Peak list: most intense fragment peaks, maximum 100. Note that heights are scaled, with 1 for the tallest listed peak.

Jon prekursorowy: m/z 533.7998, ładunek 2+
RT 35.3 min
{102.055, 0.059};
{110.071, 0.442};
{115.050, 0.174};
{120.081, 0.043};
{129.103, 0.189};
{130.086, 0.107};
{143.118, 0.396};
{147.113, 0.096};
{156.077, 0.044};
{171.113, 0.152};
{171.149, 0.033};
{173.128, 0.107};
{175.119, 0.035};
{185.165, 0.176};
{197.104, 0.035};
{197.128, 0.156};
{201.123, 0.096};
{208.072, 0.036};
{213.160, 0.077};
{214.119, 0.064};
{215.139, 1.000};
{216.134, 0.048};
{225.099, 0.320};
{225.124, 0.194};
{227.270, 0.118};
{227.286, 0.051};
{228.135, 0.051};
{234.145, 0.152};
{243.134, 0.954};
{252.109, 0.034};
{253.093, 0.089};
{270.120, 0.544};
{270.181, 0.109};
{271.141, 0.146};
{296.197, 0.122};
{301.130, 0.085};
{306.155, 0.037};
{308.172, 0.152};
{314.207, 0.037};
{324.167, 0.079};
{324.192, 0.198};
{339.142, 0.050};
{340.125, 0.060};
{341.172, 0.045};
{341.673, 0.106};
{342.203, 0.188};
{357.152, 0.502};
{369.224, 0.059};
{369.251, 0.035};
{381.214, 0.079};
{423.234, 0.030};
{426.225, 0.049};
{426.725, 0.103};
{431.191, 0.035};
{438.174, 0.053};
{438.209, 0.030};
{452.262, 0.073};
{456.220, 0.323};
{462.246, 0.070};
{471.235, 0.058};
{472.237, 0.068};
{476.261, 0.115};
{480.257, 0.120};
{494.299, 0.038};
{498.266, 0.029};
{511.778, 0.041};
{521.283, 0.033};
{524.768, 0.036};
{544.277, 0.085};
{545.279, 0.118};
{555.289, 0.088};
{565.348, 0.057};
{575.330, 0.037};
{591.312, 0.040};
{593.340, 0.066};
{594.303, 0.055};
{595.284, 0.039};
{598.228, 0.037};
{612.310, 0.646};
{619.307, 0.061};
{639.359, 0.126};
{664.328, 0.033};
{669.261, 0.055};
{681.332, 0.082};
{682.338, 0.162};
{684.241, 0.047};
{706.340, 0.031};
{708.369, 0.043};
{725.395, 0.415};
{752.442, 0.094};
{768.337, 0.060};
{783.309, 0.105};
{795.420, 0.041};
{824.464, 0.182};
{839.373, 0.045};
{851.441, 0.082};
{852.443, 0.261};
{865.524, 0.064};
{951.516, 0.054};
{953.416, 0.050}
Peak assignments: 270.120 y2 +HN, 357.152 y3 +S, 456.220 y4 +V, 555.289 y5 +V, 612.310 y6 +G, 725.395 y7 +L, 824.464 y8 +V, 243.134 b2 +EL, 342.203 b3 +V, 115.050 y1-18, 252.109 y2-18, 253.093 y2-17, 339.142 y3-18, 340.125 y3-17, 438.209 y4-18, 594.303 y6-18, 595.284 y6-17, 708.369 y7-17, 225.124 b2-18, 324.192 b3-18, 494.299 b5-18, 102.055 a1, 215.139 a2, 314.207 a3, 143.118 int. LG-28, 171.113 int. LG, 185.165 int. LV-28, 197.104 int. SH-28, 213.160 int. LV, 225.099 int. SH, 270.181 int. VLG, 306.155 int. VSH-18, 324.167 int. VSH, 369.251 int. VLGV, 423.234 int. VVSH, 110.071 immonium H
Putative peptide: ELVLGVVSHN
How sure: very high
Mods: none | Chemical formula: C47H79N13O15 | Intensity explained: 61% | Bond coverage: 7 of 9 | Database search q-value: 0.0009 | Peptide ends: one end was not made by the enzyme | Order not shown by the fragments: E1-L2, H9-N10

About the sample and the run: Proteolysis was carried out with trypsin. Precursor fragmentation: HCD.